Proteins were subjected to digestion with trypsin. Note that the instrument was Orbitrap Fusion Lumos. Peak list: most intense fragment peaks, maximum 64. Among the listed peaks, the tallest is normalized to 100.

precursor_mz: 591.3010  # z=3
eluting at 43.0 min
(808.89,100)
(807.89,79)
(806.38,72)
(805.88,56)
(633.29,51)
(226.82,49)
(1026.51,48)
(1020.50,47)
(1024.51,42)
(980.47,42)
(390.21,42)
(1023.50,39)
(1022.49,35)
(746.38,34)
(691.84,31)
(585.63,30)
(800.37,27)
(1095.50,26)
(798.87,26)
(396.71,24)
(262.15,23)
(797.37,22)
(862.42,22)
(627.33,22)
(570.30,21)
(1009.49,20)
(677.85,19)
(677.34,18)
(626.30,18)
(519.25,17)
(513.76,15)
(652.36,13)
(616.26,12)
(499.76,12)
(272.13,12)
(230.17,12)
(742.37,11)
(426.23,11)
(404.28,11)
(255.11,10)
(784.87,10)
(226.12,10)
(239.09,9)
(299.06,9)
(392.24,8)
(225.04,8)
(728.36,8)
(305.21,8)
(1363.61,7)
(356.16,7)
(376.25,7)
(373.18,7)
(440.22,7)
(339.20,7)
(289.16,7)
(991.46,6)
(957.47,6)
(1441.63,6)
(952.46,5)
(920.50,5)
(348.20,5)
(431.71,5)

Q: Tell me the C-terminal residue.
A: Arginine, symbol R.

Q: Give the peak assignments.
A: 289.16 y2, 390.21 y3, 519.25 y4, 633.29 y5, 746.38 y6, 980.47 y8, 1095.50 y9, 626.30 y10^2, 392.24 b1, 339.20 b3^2, 396.71 b4^2, 440.22 b5^2, 1026.51 b6, 513.76 b6^2, 570.30 b7^2, 627.33 b8^2, 691.84 b9^2, 742.37 b10^2, 272.13 y2-17, 373.18 y3-17, 616.26 y5-17, 728.36 y6-18, 1363.61 y11-17, 862.42 b5-17, 431.71 b5-17^2, 1009.49 b6-17, 585.63 p-17^3, 305.21 cleaved tag

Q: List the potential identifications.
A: [TMTpro]-SERDSFLNETNR
Confidence: 0.99

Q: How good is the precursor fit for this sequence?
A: The calculated m/z equals 591.3013; accordingly, the error equals -0.5 ppm.

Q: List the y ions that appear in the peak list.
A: y2, y3, y4, y5, y6, y8, y9 and y10.